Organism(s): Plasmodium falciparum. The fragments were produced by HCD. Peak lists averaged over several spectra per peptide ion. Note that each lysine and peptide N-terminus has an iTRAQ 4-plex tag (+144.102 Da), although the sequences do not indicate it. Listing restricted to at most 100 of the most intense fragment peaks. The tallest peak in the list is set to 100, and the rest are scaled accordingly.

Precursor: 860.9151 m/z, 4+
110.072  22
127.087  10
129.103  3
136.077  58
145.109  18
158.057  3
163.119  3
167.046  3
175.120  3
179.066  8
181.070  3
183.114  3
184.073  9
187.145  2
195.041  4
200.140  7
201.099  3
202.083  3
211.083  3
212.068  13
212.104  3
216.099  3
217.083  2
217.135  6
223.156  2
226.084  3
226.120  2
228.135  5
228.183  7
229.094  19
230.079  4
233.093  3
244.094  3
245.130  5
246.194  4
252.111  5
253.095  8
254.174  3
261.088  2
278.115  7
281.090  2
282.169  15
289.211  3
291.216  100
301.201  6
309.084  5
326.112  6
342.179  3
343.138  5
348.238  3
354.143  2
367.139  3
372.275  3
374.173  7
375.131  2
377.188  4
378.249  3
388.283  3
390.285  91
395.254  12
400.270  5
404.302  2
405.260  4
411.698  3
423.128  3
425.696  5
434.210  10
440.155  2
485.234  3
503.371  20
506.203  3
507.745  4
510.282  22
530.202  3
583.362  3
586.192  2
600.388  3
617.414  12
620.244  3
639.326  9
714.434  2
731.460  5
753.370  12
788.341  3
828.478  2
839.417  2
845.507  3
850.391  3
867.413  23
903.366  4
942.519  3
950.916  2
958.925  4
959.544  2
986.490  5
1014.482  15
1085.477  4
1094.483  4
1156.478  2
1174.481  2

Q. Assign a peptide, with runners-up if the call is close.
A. HIDENNFPFEYNHDTSTIYNNNNIVK
Certainty: 99%

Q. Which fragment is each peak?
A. 291.216: y1; 390.285: y2; 503.371: y3; 617.414: y4; 731.460: y5; 845.507: y6; 959.544: y7; 282.169: b1; 395.254: b2; 510.282: b3; 639.326: b4; 753.370: b5; 377.188: b5^2+; 867.413: b6; 434.210: b6^2+; 1014.482: b7; 507.745: b7^2+; 958.925: b14^2+; 372.275: y2-H2O; 600.388: y4-NH3; 714.434: y5-NH3; 828.478: y6-NH3; 942.519: y7-NH3; 850.391: b6-NH3; 425.696: b6-NH3^2+; 254.174: a1; 839.417: a6; 986.490: a7; 200.140: int(NI-CO); 201.099: int(NN-CO); 216.099: int(EN-CO); 217.083: int(DT); 217.135: int(FP-CO); 226.084: int(EN-H2O); 228.135: int(NI); 229.094: int(NN); 244.094: int(EN); 245.130: int(FP); 252.111: int(NH); 253.095: int(HD); 278.115: int(YN); 342.179: int(NNI); 343.138: int(NNN); 354.143: int(HDT); 367.139: int(NHD); 374.173: int(PFE); 506.203: int(YNNN); 530.202: int(YNHD); 788.341: int(PFEYNH); 110.072: imm H; 136.077: imm Y; 145.109: tag ion

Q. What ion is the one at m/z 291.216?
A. m/z 291.216 = y1; the last residue (K), charge 1+.

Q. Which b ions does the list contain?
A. b1, b2, b3, b4, b5, b6, b7 and b14.

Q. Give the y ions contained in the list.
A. y1, y2, y3, y4, y5, y6 and y7.